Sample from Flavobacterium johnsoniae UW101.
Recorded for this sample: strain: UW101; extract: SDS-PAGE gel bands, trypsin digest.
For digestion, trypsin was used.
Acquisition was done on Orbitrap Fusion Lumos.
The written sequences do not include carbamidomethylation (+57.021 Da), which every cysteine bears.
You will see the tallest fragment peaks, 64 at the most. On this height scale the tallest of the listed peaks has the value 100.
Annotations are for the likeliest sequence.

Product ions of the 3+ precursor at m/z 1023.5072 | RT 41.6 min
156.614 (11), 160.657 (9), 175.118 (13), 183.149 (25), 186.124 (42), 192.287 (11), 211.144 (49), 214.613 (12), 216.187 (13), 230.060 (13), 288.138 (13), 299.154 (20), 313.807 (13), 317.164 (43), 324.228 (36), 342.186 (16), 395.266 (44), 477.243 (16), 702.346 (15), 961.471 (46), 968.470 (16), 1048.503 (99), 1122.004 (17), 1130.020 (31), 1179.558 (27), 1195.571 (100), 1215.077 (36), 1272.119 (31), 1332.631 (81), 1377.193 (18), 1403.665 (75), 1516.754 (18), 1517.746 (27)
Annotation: 175.118: y1, 183.149: internal-PL-CO, 186.124: b2, 211.144: internal-PL, 299.154: b3-H2O, 317.164: b3, 324.228: internal-PLL, 342.186: internal-MPL, 395.266: internal-PLLA, 477.243: y4, 961.471: y10, 968.470: y19++, 1048.503: y11, 1130.020: y21++, 1179.558: y22++, 1195.571: y12, 1215.077: y23++, 1332.631: y13, 1403.665: y14, 1516.754: y15, 1517.746: y15 13C
Proposed peptide: GKMPLLAVCYGAQYLAHFSGGEVAASNTR [very high, 99%]
PTMs: only the fixed ones
Molecular formula: C135H210N38O40S2
Monoisotopic mass: 3067.5008 Da
Precursor mass error: -0.3 ppm
Matched intensity: 83%
Backbone bonds with an ion: 14 of 28
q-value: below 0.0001
Protein match: GMP synthase [glutamine-hydrolyzing] (guaA, A5FHB4)
Position in protein: 71-99
Precursor neutral mass: 3067.500 Da
Residues whose order the peaks leave open: G1-K2, P4-L6, C9-Y10, G11-Y14, G20-A25, S26-T28